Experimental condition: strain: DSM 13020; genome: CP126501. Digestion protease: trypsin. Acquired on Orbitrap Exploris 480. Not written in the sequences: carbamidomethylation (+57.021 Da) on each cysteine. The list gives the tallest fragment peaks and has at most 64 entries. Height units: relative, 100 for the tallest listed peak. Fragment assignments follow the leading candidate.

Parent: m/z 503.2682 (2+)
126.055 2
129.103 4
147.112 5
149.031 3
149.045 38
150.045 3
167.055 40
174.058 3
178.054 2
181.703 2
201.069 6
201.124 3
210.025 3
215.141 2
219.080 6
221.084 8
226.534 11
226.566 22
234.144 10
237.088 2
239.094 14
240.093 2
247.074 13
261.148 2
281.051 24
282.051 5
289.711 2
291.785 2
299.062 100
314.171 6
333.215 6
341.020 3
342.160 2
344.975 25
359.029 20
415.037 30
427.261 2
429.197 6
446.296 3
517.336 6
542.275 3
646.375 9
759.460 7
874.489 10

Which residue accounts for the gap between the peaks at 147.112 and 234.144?
Difference 87.032, in line with serine (S) (residue mass 87.032).

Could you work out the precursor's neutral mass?
1004.522 Da, where the mass equals 2 times (m/z − 1.00728).

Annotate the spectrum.
  147.112 y1
  234.144 y2
  333.215 y3
  446.296 y4
  517.336 y5
  646.375 y6
  759.460 y7
  874.489 y8
  247.074 b2
  129.103 y1-H2O
  215.141 y4-NH3²⁺
  219.080 a2

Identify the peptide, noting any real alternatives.
MDIEALVSK
Confidence: 99%

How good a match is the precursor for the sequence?
The deviation from the calculated m/z of 503.2679 is +0.6 ppm.